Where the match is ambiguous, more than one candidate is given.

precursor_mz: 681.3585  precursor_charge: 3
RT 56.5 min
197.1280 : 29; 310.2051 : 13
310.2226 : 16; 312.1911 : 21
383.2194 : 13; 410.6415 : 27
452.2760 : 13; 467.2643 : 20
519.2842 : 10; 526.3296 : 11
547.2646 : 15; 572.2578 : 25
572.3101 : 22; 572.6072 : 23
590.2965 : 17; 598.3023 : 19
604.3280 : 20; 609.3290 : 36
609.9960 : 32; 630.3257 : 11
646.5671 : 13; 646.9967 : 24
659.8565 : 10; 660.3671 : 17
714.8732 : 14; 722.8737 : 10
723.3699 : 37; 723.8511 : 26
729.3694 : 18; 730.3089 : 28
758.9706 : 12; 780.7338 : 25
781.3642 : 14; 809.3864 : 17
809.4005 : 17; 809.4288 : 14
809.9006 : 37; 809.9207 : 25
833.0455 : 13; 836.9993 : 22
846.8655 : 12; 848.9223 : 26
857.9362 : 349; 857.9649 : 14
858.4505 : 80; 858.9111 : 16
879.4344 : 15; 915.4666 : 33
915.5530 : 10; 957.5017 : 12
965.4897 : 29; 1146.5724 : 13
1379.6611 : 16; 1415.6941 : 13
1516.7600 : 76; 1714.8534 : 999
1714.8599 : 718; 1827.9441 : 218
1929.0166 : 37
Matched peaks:
609.3290  y5
723.3699  y12++
1516.7600  y13 +A
809.4005  y14++ +T
1714.8534  y15 +P
857.9362  y15++
1827.9441  y16 +L
1929.0166  y17 +T
526.3296  b5
659.8565  b12++
848.9223  y15-H2O++
197.1280  b2-H2O
312.1911  int TLP
Proposed peptide: LTLPTAGFRDFVDGTLYR - 0.90
Chemical formula: C94H144N24O27
Error: -4.7 ppm
Order taken from the database: G7-V12, G14-R18

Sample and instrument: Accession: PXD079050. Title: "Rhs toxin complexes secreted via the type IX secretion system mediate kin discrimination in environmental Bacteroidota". Source organism: Chryseobacterium nematophagum. Conditions of this sample: material: culture supernatant (secreted proteins); genotype: wild type; time: overnight culture; extract: TCA precipitation. Enzymatic digestion was performed using trypsin. Analysis was carried out on timsTOF HT.